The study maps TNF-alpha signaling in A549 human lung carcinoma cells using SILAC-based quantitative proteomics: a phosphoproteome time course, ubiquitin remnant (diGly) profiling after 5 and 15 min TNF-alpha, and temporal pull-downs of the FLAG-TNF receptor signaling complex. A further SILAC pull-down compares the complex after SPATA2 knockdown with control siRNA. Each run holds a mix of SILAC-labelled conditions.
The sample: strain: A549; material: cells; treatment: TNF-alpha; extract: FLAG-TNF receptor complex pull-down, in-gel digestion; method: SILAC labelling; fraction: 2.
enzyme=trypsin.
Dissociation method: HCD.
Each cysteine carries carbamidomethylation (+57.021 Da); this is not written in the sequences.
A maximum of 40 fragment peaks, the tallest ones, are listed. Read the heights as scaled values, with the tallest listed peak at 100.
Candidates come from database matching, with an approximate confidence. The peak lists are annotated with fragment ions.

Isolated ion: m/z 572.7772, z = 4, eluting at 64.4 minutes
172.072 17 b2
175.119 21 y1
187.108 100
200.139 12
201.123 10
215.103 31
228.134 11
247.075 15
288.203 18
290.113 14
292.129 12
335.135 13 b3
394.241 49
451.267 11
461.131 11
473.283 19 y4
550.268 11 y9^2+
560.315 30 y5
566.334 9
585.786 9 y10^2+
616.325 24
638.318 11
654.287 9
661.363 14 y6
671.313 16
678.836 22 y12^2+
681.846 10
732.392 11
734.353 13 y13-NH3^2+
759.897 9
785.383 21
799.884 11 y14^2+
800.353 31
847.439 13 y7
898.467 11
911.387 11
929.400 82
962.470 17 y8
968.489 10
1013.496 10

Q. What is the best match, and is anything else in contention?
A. GNYQNLNQSVAHDWTSGLQR (high, 99%)

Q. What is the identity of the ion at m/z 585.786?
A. Identity of m/z 585.786: y10^2+ - the last 10 residues (AHDWTSGLQR), charge 2+.

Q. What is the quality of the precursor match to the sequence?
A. Using the theoretical m/z of 572.7755, one obtains an error of +2.9 ppm.

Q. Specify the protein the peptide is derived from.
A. Rho guanine nucleotide exchange factor 10 (ARHGEF10, O15013), residues 775 to 794.

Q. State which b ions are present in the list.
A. b2 and b3.